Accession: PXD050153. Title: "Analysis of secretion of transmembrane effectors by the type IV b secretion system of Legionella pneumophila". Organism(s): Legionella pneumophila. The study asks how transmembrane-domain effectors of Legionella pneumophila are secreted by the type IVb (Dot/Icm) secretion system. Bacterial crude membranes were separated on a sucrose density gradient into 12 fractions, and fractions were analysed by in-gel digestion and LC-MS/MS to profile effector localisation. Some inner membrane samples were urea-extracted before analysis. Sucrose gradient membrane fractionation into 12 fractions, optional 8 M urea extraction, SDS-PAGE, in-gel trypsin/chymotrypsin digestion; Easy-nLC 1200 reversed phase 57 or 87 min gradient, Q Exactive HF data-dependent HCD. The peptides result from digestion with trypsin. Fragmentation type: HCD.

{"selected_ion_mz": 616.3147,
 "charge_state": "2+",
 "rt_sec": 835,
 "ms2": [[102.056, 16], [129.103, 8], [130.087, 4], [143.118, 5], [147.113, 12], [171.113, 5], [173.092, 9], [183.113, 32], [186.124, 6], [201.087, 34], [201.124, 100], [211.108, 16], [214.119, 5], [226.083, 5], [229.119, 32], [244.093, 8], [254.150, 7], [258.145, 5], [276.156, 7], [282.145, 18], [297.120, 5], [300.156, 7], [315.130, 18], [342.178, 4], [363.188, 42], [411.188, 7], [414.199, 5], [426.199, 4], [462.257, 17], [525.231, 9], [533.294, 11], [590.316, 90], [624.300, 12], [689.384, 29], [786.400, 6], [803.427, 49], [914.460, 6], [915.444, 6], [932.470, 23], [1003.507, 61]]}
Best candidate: EVAENVGAVSEK, probability 0.99
PTMs: none | Theoretical neutral mass: 1230.6092 Da | Precursor error: +4.6 ppm | Matched intensity: 94% | Cleavages seen: 10 of 11 | Observed mass: 1230.615 Da | Order taken from the database: E1-V2
Peak identities: 102.056 is a1, 129.103 is y1-H2O, 130.087 is y1-NH3, 143.118 is int VA-CO, 147.113 is y1, 171.113 is int VA, 173.092 is int AE-CO, 186.124 is int NV-CO, 201.087 is int AE, 201.124 is a2, 211.108 is b2-H2O, 214.119 is int NV, 226.083 is int EN-H2O, 229.119 is b2, 244.093 is int EN, 258.145 is y2-H2O, 276.156 is y2, 282.145 is b3-H2O, 297.120 is int AEN-H2O, 300.156 is b3, 315.130 is int AEN, 342.178 is int NVGA, 363.188 is y3, 411.188 is b4-H2O, 414.199 is int VAEN, 462.257 is y4, 525.231 is b5-H2O, 533.294 is y5, 590.316 is y6, 624.300 is b6-H2O, 689.384 is y7, 786.400 is y8-NH3, 803.427 is y8, 914.460 is y9-H2O, 915.444 is y9-NH3, 932.470 is y9, 1003.507 is y10